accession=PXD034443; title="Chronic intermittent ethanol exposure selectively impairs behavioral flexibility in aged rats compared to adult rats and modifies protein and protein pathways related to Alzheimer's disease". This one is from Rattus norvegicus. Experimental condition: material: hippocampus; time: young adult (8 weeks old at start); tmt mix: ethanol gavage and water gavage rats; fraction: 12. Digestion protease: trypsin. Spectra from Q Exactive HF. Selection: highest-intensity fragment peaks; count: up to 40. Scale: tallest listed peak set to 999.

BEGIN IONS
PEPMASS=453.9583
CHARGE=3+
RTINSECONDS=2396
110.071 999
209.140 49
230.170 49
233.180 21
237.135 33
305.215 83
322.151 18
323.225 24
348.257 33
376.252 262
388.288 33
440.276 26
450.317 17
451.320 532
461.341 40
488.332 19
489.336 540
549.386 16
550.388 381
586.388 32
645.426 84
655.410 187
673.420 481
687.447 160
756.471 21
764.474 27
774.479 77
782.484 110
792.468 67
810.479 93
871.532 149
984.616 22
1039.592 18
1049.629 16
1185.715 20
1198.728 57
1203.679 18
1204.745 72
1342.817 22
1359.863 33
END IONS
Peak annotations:
- y1, 451.320
- y2, 550.388
- y3, 687.447
- y4, 774.479
- y5, 871.532
- y6, 984.616
- b1, 376.252
- b2, 489.336
- b3, 586.388
- b4, 673.420
- b5, 810.479
- y4-H2O, 756.471
- b4-H2O, 655.410
- b5-H2O, 792.468
- a1, 348.257
- a2, 461.341
- a4, 645.426
- a5, 782.484
- prec, 1359.863
- int. HV-CO, 209.140
- int. HV, 237.135
- int. PSH, 322.151
- imm(H), 110.071
- whole tag, 305.215
Top hit: [+304.2071]-ALPSHVK[+304.2071]
Certainty: almost certain, 99%
PTMs: a TMTpro tag on the N-terminus and a TMTpro tag on K7; Molecular formula: C50[13C]14H108N12[15N]4O15; Calculated mass: 1358.8531 Da; Precursor error: -0.0 ppm; Explained intensity: 91%; Termini: one end was not made by the enzyme; Residues whose order the peaks leave open: none